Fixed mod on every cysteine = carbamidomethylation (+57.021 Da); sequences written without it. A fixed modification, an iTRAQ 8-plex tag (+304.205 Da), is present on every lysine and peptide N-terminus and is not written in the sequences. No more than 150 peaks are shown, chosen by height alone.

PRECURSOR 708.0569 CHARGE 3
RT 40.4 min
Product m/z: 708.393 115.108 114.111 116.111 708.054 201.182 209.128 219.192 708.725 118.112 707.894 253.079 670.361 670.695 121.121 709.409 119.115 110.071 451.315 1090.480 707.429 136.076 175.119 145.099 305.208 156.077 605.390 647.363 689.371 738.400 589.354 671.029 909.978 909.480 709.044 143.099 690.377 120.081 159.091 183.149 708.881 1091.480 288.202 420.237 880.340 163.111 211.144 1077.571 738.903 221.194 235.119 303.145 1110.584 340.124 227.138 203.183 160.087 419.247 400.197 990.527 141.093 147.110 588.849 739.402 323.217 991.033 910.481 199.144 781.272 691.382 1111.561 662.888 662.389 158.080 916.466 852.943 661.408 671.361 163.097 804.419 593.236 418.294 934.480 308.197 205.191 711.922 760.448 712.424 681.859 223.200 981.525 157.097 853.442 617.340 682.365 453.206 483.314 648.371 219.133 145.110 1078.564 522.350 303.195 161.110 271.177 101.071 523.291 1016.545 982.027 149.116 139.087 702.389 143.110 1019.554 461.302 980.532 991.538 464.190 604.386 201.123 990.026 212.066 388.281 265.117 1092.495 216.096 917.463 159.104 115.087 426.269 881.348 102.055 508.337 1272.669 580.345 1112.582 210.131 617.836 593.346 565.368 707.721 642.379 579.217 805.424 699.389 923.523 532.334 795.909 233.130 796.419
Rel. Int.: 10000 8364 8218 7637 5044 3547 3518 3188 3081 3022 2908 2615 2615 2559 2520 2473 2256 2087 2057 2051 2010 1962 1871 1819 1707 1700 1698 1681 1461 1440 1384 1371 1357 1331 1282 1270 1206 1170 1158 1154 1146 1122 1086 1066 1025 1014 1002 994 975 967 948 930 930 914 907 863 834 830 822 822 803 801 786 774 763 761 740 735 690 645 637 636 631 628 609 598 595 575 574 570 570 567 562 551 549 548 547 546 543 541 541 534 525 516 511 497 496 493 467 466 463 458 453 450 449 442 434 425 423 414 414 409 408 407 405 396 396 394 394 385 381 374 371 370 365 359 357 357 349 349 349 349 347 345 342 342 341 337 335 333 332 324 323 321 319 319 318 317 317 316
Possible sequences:
  NLDIERPSYTNLNRL | 0.85
  anything else | 0.15
Modified residues: only the fixed ones
Chemical formula: C85[13C]7H152N27[15N]O29
Calculated mass: 2121.1485 Da
Precursor mass error: +0.2 ppm
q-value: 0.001
Precursor neutral mass: 2121.149 Da
Residues the ladder does not order: N1-L2, P7-N11, L12-N13, R14-L15
Explained peaks:
708.393  p^3 iso1
115.108  reporter
114.111  reporter
116.111  reporter
708.054  p^3
708.725  p^3 iso2
118.112  reporter
121.121  reporter
119.115  reporter
136.076  Y immonium
647.363  b3
738.400  y12^2
909.978  b13-NH3^2 iso1
909.480  b13-NH3^2
288.202  y2
1077.571  y9
738.903  y12^2 iso1
739.402  y12^2 iso2
910.481  b13-NH3^2 iso2
804.419  b11^2
760.448  b4
681.859  y11^2
617.340  y10^2
682.365  y11^2 iso1
648.371  b3 iso1
271.177  y2-NH3
523.291  b6^2
702.389  p-NH3^3
102.055  E immonium
617.836  y10^2 iso1
532.334  b2
795.909  y13^2

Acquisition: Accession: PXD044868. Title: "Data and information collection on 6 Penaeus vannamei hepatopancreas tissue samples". Taxonomy: Penaeus vannamei. Recorded for this sample: material: hepatopancreas; treatment: white spot syndrome virus infection; time: 12 h post infection. The digestion used trypsin. Spectra from Q Exactive HF.